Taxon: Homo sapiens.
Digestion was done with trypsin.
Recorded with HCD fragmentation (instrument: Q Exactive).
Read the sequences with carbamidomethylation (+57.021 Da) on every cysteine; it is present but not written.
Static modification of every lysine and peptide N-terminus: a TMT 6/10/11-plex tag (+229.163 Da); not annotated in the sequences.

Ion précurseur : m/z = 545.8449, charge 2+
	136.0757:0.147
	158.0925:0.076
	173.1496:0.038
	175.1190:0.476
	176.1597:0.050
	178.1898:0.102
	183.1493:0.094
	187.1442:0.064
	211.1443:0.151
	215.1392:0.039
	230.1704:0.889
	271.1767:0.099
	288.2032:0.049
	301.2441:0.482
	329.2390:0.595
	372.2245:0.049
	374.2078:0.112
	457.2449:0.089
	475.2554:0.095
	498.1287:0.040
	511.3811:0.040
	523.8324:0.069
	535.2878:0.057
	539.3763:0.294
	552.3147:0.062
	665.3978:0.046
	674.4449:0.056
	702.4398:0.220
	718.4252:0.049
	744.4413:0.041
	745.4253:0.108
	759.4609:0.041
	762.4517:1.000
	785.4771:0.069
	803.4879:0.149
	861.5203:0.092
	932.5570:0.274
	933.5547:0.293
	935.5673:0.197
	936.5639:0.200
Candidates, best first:
1) VPLYTLR	high, 99%
Modifications: only the fixed ones | Formula: C49[13C]4H88N11[15N]O12 | Monoisotopic mass: 1089.6749 Da | Bonds covered: 6 of 6 | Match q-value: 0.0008 | Source protein: U8 snoRNA-decapping enzyme (NUDT16, Q96DE0) | Residues: 143-149 | Order not shown by the fragments: none
Marked peaks:
	136.0757:0.147 <immonium Y>
	158.0925:0.076 <y1-17>
	173.1496:0.038 <?>
	175.1190:0.476 <y1>
	176.1597:0.050 <?>
	178.1898:0.102 <?>
	183.1493:0.094 <internal-PL-28>
	187.1442:0.064 <internal-TL-28>
	211.1443:0.151 <internal-PL>
	215.1392:0.039 <internal-TL>
	230.1704:0.889 <tag ion>
	271.1767:0.099 <y2-17>
	288.2032:0.049 <y2>
	301.2441:0.482 <a1>
	329.2390:0.595 <b1>
	372.2245:0.049 <y3-17>
	374.2078:0.112 <internal-PLY>
	457.2449:0.089 <?>
	475.2554:0.095 <internal-PLYT>
	498.1287:0.040 <?>
	511.3811:0.040 <a3>
	523.8324:0.069 <?>
	535.2878:0.057 <y4-17>
	539.3763:0.294 <b3>
	552.3147:0.062 <y4>
	665.3978:0.046 <y5>
	674.4449:0.056 <a4>
	702.4398:0.220 <b4>
	718.4252:0.049 <?>
	744.4413:0.041 <y6-18>
	745.4253:0.108 <y6-17>
	759.4609:0.041 <?>
	762.4517:1.000 <y6>
	785.4771:0.069 <b5-18>
	803.4879:0.149 <b5>
	861.5203:0.092 <?>
	932.5570:0.274 <?>
	933.5547:0.293 <?>
	935.5673:0.197 <?>
	936.5639:0.200 <?>